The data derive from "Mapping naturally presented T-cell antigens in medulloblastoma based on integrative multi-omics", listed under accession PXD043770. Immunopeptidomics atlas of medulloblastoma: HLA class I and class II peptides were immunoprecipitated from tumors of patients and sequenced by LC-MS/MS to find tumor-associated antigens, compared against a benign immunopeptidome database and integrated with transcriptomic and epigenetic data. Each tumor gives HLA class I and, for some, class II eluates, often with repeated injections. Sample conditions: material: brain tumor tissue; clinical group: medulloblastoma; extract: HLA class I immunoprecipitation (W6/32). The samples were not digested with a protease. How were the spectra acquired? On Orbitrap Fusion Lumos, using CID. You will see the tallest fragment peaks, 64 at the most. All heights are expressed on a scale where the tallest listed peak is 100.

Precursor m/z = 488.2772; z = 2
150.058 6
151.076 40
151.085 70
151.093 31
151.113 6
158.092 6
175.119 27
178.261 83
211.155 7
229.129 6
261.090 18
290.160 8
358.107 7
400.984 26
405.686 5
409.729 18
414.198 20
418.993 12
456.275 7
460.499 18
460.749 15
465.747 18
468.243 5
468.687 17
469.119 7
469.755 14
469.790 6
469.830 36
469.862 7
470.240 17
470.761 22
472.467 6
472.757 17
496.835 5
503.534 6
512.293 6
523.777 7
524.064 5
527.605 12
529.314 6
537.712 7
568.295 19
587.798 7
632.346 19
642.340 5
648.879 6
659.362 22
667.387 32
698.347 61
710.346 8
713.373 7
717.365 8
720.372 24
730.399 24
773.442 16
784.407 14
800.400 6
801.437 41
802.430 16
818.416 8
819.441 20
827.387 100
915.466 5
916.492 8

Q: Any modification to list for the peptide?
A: No, none to report.

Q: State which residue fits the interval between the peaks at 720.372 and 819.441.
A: Difference 99.069, in line with valine (V) (residue mass 99.068).

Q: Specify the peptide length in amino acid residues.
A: A total of 9 residues.

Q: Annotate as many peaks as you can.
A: y1 (175.119), y7 (720.372), y8 (819.441), b5 (512.293), b6 (659.362), b7 (730.399), b8 (801.437), y1-NH3 (158.092), y2-NH3 (229.129), b6-NH3 (642.340), b7-NH3 (713.373), b8-NH3 (784.407), a8 (773.442)

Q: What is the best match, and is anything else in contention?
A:
1) RVNAAFAAR (99%)

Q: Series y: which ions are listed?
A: y1, y7 and y8.

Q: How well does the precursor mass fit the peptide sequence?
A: The error is -1.2 ppm relative to the theoretical m/z of 488.2778.